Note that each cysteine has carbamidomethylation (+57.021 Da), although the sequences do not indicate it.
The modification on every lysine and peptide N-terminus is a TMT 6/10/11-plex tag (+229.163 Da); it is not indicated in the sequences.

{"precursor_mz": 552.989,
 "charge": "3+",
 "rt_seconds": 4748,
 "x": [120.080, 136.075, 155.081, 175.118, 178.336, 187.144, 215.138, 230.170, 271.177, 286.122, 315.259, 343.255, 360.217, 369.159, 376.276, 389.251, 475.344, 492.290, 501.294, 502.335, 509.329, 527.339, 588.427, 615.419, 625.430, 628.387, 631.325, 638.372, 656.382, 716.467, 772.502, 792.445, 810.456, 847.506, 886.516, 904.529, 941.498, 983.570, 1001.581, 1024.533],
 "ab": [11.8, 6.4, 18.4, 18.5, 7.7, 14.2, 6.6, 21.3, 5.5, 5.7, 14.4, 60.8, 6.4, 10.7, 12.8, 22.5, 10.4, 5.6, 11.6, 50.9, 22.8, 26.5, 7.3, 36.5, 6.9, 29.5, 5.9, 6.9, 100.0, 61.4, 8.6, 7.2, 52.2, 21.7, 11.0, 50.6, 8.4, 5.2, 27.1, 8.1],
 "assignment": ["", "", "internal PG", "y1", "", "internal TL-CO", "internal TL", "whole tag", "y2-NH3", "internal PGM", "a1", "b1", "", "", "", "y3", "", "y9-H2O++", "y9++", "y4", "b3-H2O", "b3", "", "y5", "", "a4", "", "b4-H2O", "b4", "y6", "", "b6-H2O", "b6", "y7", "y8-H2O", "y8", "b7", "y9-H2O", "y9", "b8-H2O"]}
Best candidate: LPSEPGMTLLTIR - 0.99
Formula: C71[13C]4H130N17[15N]O21S
Monoisotopic mass: 1655.9483 Da
Protein match: Axin interactor, dorsalization-associated protein (AIDA, Q96BJ3)
Protein positions: 160-172
Species: Homo sapiens
Residues the ladder does not order: P2-S3, T11-I12

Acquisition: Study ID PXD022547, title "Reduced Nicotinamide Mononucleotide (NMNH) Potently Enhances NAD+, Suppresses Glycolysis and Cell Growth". Taxon: Homo sapiens. Digestion protease: trypsin. Fragmentation by HCD; spectra measured on Orbitrap Fusion Lumos.